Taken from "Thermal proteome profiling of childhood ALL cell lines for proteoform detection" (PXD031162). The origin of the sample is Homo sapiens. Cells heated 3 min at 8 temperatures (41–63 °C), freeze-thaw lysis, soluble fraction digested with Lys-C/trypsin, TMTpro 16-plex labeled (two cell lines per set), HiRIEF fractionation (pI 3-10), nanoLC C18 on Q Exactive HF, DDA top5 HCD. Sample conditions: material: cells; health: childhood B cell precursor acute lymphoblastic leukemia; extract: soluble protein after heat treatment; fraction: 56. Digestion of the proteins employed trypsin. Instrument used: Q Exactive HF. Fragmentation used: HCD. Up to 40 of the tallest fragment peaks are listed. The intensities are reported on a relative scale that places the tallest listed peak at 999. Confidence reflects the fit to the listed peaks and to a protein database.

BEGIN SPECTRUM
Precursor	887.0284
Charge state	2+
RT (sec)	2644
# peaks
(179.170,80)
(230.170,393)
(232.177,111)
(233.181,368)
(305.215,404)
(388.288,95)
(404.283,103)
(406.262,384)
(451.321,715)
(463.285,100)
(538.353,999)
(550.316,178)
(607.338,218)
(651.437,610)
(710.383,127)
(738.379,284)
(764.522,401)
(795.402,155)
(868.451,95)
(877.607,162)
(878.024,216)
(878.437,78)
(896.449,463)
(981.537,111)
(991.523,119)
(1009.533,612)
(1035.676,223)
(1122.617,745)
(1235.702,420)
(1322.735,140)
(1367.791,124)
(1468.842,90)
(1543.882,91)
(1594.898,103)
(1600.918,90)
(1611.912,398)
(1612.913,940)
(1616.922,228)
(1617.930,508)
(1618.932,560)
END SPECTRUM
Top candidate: [TMTpro]-TGSGMGTLLISK[TMTpro]
Confidence: 0.50
Other possibilities: [TMTpro]-TGSGMGTLLLSK[TMTpro], 0.50
The sequence fits with Ile and with Leu.
Assignments (best match): y1 at 451.321, y2 at 538.353, y3 at 651.437, y4 at 764.522, y5 at 877.607, y7 at 1035.676, y11 at 1367.791, b1 at 406.262, b2 at 463.285, b3 at 550.316, b4 at 607.338, b5 at 738.379, b6 at 795.402, b7 at 896.449, b8 at 1009.533, b9 at 1122.617, b10 at 1235.702, b11 at 1322.735, b7-H2O at 878.437, b8-H2O at 991.523, a5 at 710.383, a7 at 868.451, a8 at 981.537, precursor-H2O++ at 878.024, whole tag at 305.215